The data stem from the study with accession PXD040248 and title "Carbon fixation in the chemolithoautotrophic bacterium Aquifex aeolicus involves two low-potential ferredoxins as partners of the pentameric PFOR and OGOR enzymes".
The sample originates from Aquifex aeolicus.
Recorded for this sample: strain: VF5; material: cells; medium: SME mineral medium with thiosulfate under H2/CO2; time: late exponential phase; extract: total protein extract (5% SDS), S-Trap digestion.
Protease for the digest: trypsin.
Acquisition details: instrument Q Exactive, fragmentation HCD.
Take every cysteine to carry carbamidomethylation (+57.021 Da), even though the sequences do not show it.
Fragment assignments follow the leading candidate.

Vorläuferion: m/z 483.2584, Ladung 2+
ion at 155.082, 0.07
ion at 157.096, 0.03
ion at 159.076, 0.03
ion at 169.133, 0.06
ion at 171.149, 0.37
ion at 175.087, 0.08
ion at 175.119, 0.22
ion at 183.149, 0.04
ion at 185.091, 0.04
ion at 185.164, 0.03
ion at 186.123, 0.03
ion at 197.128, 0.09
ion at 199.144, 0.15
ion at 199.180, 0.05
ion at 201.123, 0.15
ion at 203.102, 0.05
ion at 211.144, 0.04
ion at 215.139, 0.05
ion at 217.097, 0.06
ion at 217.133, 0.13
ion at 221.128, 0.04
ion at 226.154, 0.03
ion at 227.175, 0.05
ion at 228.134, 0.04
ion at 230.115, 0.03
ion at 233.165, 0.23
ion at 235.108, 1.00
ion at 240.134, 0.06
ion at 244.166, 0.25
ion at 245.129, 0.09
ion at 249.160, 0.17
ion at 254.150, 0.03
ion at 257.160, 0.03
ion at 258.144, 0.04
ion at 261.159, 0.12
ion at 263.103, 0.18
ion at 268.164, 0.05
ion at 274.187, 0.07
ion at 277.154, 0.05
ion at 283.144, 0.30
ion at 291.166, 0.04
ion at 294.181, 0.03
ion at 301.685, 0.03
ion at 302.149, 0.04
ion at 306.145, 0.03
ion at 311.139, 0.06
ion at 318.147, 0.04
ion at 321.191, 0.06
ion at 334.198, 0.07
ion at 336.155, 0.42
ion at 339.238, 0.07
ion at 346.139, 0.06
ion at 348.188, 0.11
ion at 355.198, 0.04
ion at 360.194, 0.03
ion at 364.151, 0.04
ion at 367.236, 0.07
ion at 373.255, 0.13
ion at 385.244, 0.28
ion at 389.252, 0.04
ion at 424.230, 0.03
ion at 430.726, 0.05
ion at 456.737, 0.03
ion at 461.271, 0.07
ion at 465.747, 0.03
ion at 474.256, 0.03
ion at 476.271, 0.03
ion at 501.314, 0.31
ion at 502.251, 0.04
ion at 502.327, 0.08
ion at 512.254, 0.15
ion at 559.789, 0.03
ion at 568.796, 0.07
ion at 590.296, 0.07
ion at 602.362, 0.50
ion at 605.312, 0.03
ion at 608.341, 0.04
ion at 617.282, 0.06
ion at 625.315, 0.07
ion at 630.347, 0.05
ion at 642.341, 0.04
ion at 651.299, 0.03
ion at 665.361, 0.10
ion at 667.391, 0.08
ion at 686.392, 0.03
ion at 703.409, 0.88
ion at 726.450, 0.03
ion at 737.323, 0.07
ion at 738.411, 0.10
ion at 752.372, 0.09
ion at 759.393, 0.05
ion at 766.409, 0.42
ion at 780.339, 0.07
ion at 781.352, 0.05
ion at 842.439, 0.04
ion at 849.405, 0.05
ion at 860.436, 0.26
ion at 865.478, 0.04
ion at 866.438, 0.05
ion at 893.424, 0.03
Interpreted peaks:
175.12,y1 +R
274.19,y2 +V
373.26,y3 +V
501.31,y4 +Q
602.36,y5 +T
301.69,y5²⁺
703.41,y6 +T
263.10,b2 +DF
364.15,b3 +T
257.16,y2-NH3
346.14,b3-H2O
235.11,a2
336.16,a3
474.26,prec-H2O²⁺
Call: DFTTQVVR (high)
Mods: none
Monoisotopic mass: 964.4978 Da
Cleavages seen: 6 of 7
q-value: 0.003
From protein: ATP phosphoribosyltransferase regulatory subunit (hisZ, O67223)
Neutral mass: 964.502 Da
Peptide ends: one end was not made by the enzyme